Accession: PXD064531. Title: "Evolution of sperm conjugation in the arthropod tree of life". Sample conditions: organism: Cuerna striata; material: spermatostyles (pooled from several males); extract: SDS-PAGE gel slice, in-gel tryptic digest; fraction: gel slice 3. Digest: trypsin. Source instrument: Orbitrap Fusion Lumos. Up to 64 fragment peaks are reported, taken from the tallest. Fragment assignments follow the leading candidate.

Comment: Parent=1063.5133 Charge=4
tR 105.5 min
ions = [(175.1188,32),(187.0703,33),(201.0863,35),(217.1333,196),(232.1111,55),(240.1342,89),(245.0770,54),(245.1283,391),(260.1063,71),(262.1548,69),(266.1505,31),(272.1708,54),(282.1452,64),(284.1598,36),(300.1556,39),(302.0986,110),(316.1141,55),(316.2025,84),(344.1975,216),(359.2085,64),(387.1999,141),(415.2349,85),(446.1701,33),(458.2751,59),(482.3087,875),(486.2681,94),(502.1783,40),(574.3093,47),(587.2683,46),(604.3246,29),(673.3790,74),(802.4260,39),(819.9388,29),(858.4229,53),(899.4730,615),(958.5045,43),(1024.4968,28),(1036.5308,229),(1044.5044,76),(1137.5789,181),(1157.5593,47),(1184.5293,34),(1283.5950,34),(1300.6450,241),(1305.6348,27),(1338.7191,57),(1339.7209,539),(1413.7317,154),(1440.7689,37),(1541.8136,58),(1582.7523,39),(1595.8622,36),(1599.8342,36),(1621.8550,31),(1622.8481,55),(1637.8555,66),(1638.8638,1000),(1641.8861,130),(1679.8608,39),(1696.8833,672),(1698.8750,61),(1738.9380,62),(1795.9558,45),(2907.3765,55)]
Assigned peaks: y1 = 175.1188, b2 = 201.0863, int VPS-H2O = 266.1505, int EGI-H2O = 282.1452, int VPS = 284.1598, int EGI = 300.1556, int DEG = 302.0986, b3 = 316.1141, int C[Carbamidomethyl]VEG = 446.1701, b5 = 502.1783, y5 = 574.3093, y6 = 673.3790, y7 = 802.4260, y8 = 899.4730, y9 = 1036.5308, y10 = 1137.5789, y11 = 1300.6450, y12 = 1413.7317, y14 = 1599.8342, y15-NH3 = 1679.8608, y15 = 1696.8833, y16 = 1795.9558
Rank 1: AEDEGIVC[Carbamidomethyl]VEGIAGGPVHIDYNC[Carbamidomethyl]VPSVIYTHPEVGWVGR
Assignment confidence: 0.90
Next best: nothing close
Modified residues: carbamidomethylation on C8 and carbamidomethylation on C23; Calculated monoisotopic mass: 4250.0201 Da; Error: +0.9 ppm; Protein: Dihydrolipoamide dehydrogenase (g.22766, A0A1B6GMW1); Residues: 27-65; Observed mass: 4250.024 Da; Order not shown by the fragments: A1-E2, E4-G5, I6-C23, S26-V27, G35-G38